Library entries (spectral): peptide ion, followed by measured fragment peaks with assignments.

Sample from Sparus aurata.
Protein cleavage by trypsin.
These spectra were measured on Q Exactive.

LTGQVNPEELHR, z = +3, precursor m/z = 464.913
101.071	270	imm Q
102.055	103	imm E
104.053	85	?
110.071	160	imm H
120.080	387	?
125.107	75	?
129.065	87	?
129.102	256	?
130.086	89	?
136.075	290	?
142.122	262	?
147.112	134	?
152.106	134	?
159.076	92	TG internal
169.060	155	?
169.133	82	?
175.118	388	y1+
186.086	560	GQ internal
187.143	443	a2+
199.107	83	PE-CO internal
214.117	89	VN internal
215.138	256	b2+
227.101	91	PE internal
283.142	79	?
285.154	97	GQV internal
287.133	266	TGQ internal
288.201	108	?
312.176	134	y2+
361.023	90	?
390.701	364	y6++
425.260	165	y3+
447.723	82	y7++
554.302	330	y4+
618.319	172	?
665.330	87	y5-H2O+
683.343	147	y5+
780.396	999	y6+
800.457	87	?
894.438	406	y7+
993.506	198	y8+
Match confidence: 99%

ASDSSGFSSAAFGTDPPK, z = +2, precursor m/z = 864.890
120.080	92	imm F
129.101	91	y1-H2O+
147.112	71	y1+
159.076	42	b2+
184.071	44	?
185.164	44	?
196.452	51	?
203.065	61	SD internal
212.065	54	?
229.092	308	?
244.165	160	y2+
256.091	124	b3-H2O+
272.086	65	SDS-H2O internal
274.102	87	b3+
282.885	46	?
282.899	44	?
290.097	55	SDS internal
292.128	55	SGF internal
325.149	55	?
341.216	999	y3+
342.175	174	?
442.022	70	?
444.253	52	?
606.251	49	?
614.311	108	y6+
616.365	59	?
676.330	44	?
761.379	78	y7+
785.787	53	?
832.416	126	y8+
903.454	96	y9+
990.483	139	y10+
1077.516	299	y11+
1172.625	42	?
1281.604	148	y13+
1286.666	56	?
1287.646	88	?
1368.632	71	y14+
1387.712	50	?
1768.112	71	?
Match confidence: 99%

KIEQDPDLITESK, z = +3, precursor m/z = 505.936
120.080	160	?
129.102	529	y1-H2O+
130.086	102	y1-NH3+
136.075	97	?
145.096	63	?
147.112	207	y1+
185.091	118	DP-CO internal
187.143	87	IT-CO internal
197.127	61	IT-H2O internal
199.179	106	?
203.101	70	TE-CO internal
213.086	454	DP internal
215.138	83	IT internal
216.133	129	y2-H2O+
231.096	109	TE internal
234.143	758	y2+
240.096	64	?
244.091	66	QD internal
280.164	114	?
301.185	114	?
326.169	132	PDL internal
328.112	84	DPD internal
342.127	87	?
345.175	185	y3-H2O+
355.123	90	?
363.185	138	y3+
371.227	105	b3+
446.222	66	y4-H2O+
451.742	79	y8++
464.232	999	y4+
499.285	77	b4+
572.337	64	?
577.316	545	y5+
597.283	98	b5-NH3+
614.311	698	b5+
690.399	237	y6+
798.377	93	?
805.425	126	y7+
826.389	679	b7+
939.472	214	b8+
Match confidence: 99%

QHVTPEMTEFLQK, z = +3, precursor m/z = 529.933
110.071	197	imm H
120.080	724	imm F
129.102	586	y1-H2O+
130.086	231	y1-NH3+
136.075	354	?
147.112	375	y1+
157.133	132	?
173.128	999	VT-CO internal
199.179	255	?
201.122	152	VT internal
227.101	148	PE internal
227.174	203	?
231.096	129	TE internal
244.164	114	?
248.113	130	b2-H2O+
249.097	295	b2-NH3+
257.159	120	y2-H2O+
258.144	186	y2-NH3+
266.123	132	b2+
275.170	155	y2+
294.180	109	?
348.165	136	b3-NH3+
365.191	145	b3+
378.164	114	TEF internal
388.253	139	y3+
392.237	378	?
448.228	161	b4-H2O+
449.210	195	b4-NH3+
466.238	183	b4+
535.321	211	y4+
605.285	160	?
612.783	124	?
664.364	165	y5+
674.321	114	b6-H2O+
686.415	126	?
692.332	159	b6+
694.313	338	?
765.410	288	y6+
783.468	139	?
1094.446	126	?
Match confidence: 99%